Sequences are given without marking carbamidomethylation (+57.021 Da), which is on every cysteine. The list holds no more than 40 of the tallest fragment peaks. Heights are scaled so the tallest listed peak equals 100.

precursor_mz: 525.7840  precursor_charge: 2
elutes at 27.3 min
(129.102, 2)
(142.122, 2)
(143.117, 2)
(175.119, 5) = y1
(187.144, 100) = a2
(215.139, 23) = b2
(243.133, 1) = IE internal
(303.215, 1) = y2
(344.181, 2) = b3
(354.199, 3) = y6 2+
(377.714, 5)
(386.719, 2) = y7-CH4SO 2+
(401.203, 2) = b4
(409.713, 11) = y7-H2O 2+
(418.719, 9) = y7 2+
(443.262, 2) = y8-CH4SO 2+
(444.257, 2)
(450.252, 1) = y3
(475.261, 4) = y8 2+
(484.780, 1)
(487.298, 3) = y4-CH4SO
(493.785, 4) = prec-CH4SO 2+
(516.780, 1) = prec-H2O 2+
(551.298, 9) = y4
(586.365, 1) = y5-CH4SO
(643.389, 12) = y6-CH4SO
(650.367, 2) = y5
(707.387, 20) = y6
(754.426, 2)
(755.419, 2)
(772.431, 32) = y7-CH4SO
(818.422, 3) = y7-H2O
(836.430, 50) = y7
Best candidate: TIEGVTM[Oxidation]KR
Est. probability: 99%
Close rivals: none
Formula: C43H79N13O15S
Monoisotopic mass: 1049.5539 Da
Mass error: -0.5 ppm
Matched intensity: 95%
Bond coverage: 8 of 8
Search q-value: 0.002
Source protein: Secretory-abundant heat soluble protein 2 (SAHS2, J7MAN2)
Observed mass: 1049.553 Da

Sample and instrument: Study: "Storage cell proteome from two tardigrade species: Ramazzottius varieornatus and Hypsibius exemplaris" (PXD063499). The study covers Ramazzottius varieornatus and Hypsibius exemplaris. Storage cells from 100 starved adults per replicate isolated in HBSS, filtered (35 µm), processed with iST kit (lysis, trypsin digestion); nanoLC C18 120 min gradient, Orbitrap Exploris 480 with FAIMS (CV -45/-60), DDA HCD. Experimental condition: material: storage cells; treatment: starved 48 h. The digestion used trypsin. Acquisition details: instrument Orbitrap Exploris 480, fragmentation HCD.